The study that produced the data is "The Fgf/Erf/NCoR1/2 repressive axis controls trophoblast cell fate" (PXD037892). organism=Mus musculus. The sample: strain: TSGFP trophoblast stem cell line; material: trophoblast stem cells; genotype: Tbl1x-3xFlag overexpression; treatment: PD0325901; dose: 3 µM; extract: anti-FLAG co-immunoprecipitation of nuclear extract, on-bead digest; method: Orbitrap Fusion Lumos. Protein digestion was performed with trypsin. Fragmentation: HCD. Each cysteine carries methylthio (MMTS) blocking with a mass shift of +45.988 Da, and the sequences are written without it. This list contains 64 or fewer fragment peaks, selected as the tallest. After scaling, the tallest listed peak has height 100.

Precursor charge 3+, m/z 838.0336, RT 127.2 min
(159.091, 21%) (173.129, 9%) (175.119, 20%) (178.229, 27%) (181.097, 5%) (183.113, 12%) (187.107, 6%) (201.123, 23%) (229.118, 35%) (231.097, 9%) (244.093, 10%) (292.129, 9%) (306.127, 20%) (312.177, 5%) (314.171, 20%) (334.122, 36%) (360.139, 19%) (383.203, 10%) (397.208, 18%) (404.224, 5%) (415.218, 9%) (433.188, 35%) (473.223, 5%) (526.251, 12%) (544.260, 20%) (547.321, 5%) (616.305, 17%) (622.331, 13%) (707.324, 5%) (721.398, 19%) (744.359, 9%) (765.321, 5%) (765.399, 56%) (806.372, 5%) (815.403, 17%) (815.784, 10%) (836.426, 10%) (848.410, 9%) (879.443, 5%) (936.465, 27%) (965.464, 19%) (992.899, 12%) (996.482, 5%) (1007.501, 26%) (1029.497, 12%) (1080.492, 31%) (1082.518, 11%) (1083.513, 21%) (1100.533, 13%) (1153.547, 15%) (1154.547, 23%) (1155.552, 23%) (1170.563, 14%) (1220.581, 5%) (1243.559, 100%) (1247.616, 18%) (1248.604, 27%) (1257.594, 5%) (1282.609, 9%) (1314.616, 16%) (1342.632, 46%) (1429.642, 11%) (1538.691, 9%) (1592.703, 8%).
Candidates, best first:
1. IDVSINECYDGSYAGNPQDIHR, high
PTMs: only the fixed ones; Molecular formula: C105H158N30O38S2; Theoretical neutral mass: 2511.0795 Da; Precursor error: -0.2 ppm; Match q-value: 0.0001; Source protein: Polycomb protein Suz12 (Suz12, Q80U70); Residues: 489-510; Observed mass: 2511.079 Da
Peak labels: [(175.119, "y1"), (201.123, "a2"), (229.118, "b2"), (292.129, "internal YAG"), (312.177, "y2"), (383.203, "y6(2+)"), (397.208, "b4-18"), (415.218, "b4"), (765.399, "y6"), (879.443, "y7"), (936.465, "y8"), (992.899, "y17(2+)"), (1007.501, "y9"), (1153.547, "y10-17"), (1170.563, "y10"), (1257.594, "y11"), (1314.616, "y12"), (1429.642, "y13"), (1592.703, "y14")]